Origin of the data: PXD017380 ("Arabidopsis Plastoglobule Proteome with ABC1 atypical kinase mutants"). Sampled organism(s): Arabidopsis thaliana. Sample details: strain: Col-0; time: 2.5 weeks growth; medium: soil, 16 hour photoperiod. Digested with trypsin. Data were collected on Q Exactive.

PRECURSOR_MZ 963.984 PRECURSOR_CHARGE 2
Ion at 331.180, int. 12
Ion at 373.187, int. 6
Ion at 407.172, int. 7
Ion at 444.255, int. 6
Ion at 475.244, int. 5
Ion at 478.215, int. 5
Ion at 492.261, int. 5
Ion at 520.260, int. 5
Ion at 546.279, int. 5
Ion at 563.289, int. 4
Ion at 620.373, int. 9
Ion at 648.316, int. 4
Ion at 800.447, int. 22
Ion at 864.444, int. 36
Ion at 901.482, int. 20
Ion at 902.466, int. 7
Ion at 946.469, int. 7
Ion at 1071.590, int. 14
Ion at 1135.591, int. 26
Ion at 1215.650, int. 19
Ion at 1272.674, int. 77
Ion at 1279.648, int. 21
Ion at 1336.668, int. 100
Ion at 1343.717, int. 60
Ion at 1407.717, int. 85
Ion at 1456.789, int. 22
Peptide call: AFGMLAGGSGITPM[Oxidation]FQVAR
Confidence: 0.90
Molecular formula: C85H135N23O24S2 | Calculated monoisotopic mass: 1925.9492 Da | Share of listed intensity explained: 75% | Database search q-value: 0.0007 | Observed mass: 1925.953 Da | Order not shown by the fragments: A1-M4, G8-S9, G10-T12, P13-R19
Fragment ions: {"864.44": "y7", "1135.59": "y10", "1279.65": "y12", "1336.67": "y13", "1407.72": "y14", "407.17": "b4", "520.26": "b5", "648.32": "b7", "800.45": "y7-CH4SO", "1071.59": "y10-CH4SO", "1215.65": "y12-CH4SO", "1272.67": "y13-CH4SO", "1456.79": "y15-CH4SO", "492.26": "a5"}